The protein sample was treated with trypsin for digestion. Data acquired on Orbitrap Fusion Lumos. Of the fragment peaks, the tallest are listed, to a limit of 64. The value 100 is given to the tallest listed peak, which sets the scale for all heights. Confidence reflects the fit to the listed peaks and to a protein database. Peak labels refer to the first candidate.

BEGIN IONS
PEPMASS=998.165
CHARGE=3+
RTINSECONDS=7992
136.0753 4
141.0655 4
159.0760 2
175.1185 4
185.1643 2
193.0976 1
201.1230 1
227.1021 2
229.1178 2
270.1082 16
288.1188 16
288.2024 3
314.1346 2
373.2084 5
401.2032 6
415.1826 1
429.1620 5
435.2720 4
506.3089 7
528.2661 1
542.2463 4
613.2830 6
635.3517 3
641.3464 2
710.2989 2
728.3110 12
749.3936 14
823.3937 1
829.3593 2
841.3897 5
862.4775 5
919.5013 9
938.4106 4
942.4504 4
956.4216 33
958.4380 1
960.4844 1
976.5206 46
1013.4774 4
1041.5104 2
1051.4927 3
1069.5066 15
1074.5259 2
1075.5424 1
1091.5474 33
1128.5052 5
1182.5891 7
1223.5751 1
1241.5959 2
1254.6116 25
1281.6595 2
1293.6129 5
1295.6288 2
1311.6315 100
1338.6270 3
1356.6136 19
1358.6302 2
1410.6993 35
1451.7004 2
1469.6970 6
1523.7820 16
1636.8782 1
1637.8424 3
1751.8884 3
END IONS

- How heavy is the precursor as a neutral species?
  2991.473 Da, found by subtracting 1.00728 from the m/z and multiplying the difference by 3.

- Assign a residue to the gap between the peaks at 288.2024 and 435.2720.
  The interval measures 147.0696 and matches phenylalanine (F), residue mass 147.0684.

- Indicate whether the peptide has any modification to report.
  No, nothing to report.

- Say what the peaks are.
  y1 +R = 175.1185 | y2 +L = 288.2024 | y3 +F = 435.2720 | y4 +A = 506.3089 | y5 +E = 635.3517 | y6 +N = 749.3936 | y7 +I = 862.4775 | y8 +G = 919.5013 | y9 +G = 976.5206 | y10 +D = 1091.5474 | y11 +Y = 1254.6116 | y12 +G = 1311.6315 | y13 +V = 1410.6993 | y14 +L = 1523.7820 | y15 +I = 1636.8782 | y16 +D = 1751.8884 | b2 +AS = 159.0760 | b3 +E = 288.1188 | b4 +I = 401.2032 | b8 = 829.3593 | b9 +L = 942.4504 | b10 +A = 1013.4774 | b11 +D = 1128.5052 | b12 +L = 1241.5959 | b13 +D = 1356.6136 | b14 +I = 1469.6970 | y10-NH3 = 1074.5259 | y12-H2O = 1293.6129 | b2-H2O = 141.0655 | b3-H2O = 270.1082 | b12-H2O = 1223.5751 | b14-H2O = 1451.7004 | a4 = 373.2084 | int. DL-CO = 201.1230 | int. PE = 227.1021 | int. DL = 229.1178 | int. PES = 314.1346 | int. DLAD = 415.1826 | int. PESD = 429.1620 | int. PESDL = 542.2463 | int. PESDLA = 613.2830 | Imm-Y = 136.0753

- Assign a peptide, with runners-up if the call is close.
  1) ASEIPESDLADLDILVGYDGGINEAFLR - 0.99

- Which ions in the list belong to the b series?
  b2, b3, b4, b8, b9, b10, b11, b12, b13 and b14.

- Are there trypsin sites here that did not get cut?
  There are none.

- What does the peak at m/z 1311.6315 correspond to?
  m/z 1311.6315 corresponds to y12, i.e. the last 12 residues (GYDGGINEAFLR), charge 1+.

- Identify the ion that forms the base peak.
  The ion observed at m/z 1311.6315 is y12. It represents the last 12 residues (GYDGGINEAFLR), charge 1+.